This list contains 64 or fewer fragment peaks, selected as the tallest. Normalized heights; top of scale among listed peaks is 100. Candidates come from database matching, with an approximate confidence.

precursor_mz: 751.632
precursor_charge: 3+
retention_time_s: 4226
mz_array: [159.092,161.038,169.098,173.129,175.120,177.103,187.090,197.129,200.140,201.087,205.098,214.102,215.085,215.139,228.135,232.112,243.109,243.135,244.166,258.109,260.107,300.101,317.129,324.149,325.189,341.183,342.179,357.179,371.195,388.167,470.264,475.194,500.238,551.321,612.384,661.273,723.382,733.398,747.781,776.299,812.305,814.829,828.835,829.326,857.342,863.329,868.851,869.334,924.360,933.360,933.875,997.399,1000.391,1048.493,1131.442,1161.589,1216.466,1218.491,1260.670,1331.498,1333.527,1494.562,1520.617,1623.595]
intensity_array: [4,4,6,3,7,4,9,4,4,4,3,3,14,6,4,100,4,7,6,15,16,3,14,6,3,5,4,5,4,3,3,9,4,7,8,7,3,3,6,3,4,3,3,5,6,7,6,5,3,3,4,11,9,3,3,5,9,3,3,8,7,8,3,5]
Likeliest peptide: C(+57.02)VGAELEYDSEHSDWHGFD
Match confidence: 99%
Intensity explained: 65%; Cleavages seen: 13 of 18; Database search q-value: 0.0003; Protein: Adipose-secreted signaling protein (ADISSP, Q9GZN8); Residues whose order the peaks leave open: C1-V2, S10-E11, H16-D19
Peak labels: 475.194 [y4], 661.273 [y5], 776.299 [y6], 863.329 [y7], 1000.391 [y8], 1216.466 [y10], 1331.498 [y11], 1494.562 [y12], 747.781 [y12^2], 1623.595 [y13], 812.305 [y13^2], 868.851 [y14^2], 933.360 [y15^2], 997.399 [y17^2], 260.107 [b2], 317.129 [b3], 388.167 [b4], 924.360 [y15-H2O^2], 232.112 [a2], 177.103 [int GF-CO], 201.087 [int AE], 205.098 [int GF], 215.139 [int EL-CO], 228.135 [int VGA], 243.135 [int EL], 258.109 [int GAE], 324.149 [int WH], 357.179 [int VGAE], 371.195 [int GAEL], 159.092 [imm(W)]

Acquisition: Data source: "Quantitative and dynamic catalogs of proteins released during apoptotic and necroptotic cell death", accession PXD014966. In terms of species, the sample is from Homo sapiens. The sample: time: 7 h; method: label-free. Enzymatic digestion was performed using trypsin. Which fragmentation method? HCD.